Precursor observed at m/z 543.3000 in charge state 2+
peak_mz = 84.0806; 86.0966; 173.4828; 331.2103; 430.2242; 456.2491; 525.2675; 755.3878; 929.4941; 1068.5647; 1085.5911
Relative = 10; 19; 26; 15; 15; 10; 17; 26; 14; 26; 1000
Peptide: RMAAPIDRVG
ID confidence: 0.90
Other candidates: none found
Modifications: none | Chemical formula: C45H80N16O13S | Calculated monoisotopic mass: 1084.5811 Da | Error: +4.0 ppm | Share of listed intensity explained: 93% | Backbone bonds with an ion: 4 of 9 | Protein: Heterogeneous nuclear ribonucleoprotein M (HNRNPM, P52272) | Order not shown by the fragments: M2-A4, P5-D7, V9-G10
Fragment matches: 1085.5911: parent; 755.3878: b7; 86.0966: L/I immonium; 331.2103: y3; 430.2242: b4; 929.4941: y9; 456.2491: b8^2+

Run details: Taxonomy: Homo sapiens. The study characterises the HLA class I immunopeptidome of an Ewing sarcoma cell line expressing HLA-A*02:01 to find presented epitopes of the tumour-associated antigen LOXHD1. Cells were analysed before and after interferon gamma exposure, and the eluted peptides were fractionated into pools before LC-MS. Conditions of this sample: run type: fraction series; strain: SK-N-MC expressing HLA-A*02:01; material: cells; health: Ewing sarcoma; treatment: untreated; extract: HLA class I peptides (bb7.2 immunoprecipitation); fraction: 4. The samples were not digested with a protease. Mass spectrometer used: Orbitrap Fusion.